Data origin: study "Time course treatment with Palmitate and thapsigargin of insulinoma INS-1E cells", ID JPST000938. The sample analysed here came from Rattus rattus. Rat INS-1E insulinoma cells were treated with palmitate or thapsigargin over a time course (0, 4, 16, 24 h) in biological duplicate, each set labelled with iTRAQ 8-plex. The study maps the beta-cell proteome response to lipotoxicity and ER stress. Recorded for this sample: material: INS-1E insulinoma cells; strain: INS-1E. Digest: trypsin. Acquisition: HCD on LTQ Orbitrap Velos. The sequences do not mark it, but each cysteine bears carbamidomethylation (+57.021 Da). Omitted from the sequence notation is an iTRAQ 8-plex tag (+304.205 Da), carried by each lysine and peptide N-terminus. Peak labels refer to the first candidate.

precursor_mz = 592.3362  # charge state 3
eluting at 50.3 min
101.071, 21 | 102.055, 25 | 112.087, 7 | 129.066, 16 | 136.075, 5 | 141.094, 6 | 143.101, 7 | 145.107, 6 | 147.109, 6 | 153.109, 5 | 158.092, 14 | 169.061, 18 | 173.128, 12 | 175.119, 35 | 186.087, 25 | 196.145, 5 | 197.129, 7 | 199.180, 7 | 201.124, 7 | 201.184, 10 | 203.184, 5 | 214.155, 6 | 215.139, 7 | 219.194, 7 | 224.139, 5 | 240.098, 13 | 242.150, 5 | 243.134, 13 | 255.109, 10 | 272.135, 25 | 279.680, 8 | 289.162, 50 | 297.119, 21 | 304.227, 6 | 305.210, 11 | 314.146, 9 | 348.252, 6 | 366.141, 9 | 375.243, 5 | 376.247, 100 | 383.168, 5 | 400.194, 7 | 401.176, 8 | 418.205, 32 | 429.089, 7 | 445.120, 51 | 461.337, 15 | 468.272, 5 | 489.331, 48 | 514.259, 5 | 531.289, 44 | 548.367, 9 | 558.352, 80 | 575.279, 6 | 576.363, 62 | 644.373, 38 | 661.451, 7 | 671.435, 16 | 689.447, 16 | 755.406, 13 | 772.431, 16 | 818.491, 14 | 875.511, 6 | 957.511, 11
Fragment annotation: y(1) +R at 175.119 | y(2) +N at 289.162 | y(3) +E at 418.205 | y(4) +I at 531.289 | y(5) +L at 644.373 | y(6) +Q at 772.431 | y(8) +GQ at 957.511 | b(1) +A at 376.247 | b(2) +L at 489.331 | b(3) +S at 576.363 | b(4) +L at 689.447 | b(5) +E at 818.491 | b(6) +G at 875.511 | y(1)-NH3 at 158.092 | y(2)-NH3 at 272.135 | y(3)-H2O at 400.194 | y(3)-NH3 at 401.176 | y(4)-NH3 at 514.259 | y(6)-NH3 at 755.406 | b(3)-H2O at 558.352 | b(4)-H2O at 671.435 | a(1) at 348.252 | a(2) at 461.337 | a(3) at 548.367 | a(4) at 661.451 | internal LS-CO at 173.128 | internal GQ at 186.087 | internal LS at 201.124 | internal QL-CO at 214.155 | internal LE-CO at 215.139 | internal QL at 242.150 | internal LE at 243.134 | internal GQQ at 314.146 | imm(Q) at 101.071 | imm(E) at 102.055 | imm(R-NH3) at 112.087 | tag ion at 305.210
Putative peptide: ALSLEGQQLIENR
P(correct): 0.99
Modified residues: only the fixed ones; Theoretical neutral mass: 1773.9892 Da; Error: -1.3 ppm; Bonds covered: 12 of 12; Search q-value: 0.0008; Protein match: Guanine nucleotide exchange factor DBS (Mcf2l, Q63406); Measured neutral mass: 1773.987 Da